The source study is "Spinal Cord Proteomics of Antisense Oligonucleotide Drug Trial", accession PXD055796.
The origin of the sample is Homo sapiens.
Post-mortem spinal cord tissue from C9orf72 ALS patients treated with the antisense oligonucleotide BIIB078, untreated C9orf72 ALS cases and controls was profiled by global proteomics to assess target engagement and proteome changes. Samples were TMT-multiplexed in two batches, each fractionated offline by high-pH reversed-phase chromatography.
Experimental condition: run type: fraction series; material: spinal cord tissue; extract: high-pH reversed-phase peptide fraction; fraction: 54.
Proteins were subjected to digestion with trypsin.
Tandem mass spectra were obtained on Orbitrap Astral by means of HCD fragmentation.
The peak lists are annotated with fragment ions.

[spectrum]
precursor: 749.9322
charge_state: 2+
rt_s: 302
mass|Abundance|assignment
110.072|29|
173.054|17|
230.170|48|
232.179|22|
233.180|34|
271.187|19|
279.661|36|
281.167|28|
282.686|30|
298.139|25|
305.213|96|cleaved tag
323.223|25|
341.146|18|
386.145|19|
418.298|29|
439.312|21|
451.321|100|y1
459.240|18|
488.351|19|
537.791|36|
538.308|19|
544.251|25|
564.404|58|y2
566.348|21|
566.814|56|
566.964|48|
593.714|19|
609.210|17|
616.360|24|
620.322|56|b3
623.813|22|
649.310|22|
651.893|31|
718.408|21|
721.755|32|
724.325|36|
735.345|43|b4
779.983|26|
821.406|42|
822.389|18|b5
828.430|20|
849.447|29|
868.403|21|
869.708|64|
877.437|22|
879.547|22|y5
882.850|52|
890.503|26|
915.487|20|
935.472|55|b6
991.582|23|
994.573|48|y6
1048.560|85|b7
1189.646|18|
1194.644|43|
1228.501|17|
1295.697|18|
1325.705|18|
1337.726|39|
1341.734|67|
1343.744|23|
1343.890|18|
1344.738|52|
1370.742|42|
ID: (+304.21)-AEDDSILK(+304.21)
P(correct): 98%
Mods: a TMTpro tag on the N-terminus and a TMTpro tag on K8; Formula: C53[13C]14H113N11[15N]4O22; Theoretical neutral mass: 1497.8536 Da; Intensity explained: 27%; Bonds covered: 6 of 7; Source protein: ATP synthase F(0) complex subunit e, mitochondrial (ATP5ME, P56385); Residues whose order the peaks leave open: A1-E2